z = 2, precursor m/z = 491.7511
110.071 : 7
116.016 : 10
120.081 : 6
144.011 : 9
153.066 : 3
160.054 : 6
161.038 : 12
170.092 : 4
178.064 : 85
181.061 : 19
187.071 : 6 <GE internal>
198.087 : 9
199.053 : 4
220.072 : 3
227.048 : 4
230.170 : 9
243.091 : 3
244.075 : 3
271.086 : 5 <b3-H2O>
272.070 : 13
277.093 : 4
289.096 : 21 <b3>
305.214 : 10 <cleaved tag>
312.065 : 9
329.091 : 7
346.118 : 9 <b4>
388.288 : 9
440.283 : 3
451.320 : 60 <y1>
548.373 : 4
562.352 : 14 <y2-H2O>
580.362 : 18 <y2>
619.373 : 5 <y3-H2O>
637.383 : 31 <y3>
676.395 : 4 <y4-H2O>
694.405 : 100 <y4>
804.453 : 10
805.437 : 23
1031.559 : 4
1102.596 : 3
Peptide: GC(+57.02)AGGEK(+304.21)
Confidence: 65%
Close rivals: C(+57.02)GAGGEK(+304.21) (25%)
Observed mass: 981.488 Da

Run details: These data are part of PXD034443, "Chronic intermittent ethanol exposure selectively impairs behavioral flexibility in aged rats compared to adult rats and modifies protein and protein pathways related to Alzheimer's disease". Sample source (organism): Rattus norvegicus. Sample conditions: material: hippocampus; time: young adult (8 weeks old at start); tmt mix: ethanol gavage and water gavage rats; fraction: 14. The proteins had been digested by trypsin. The experiment used Q Exactive HF as its mass spectrometer.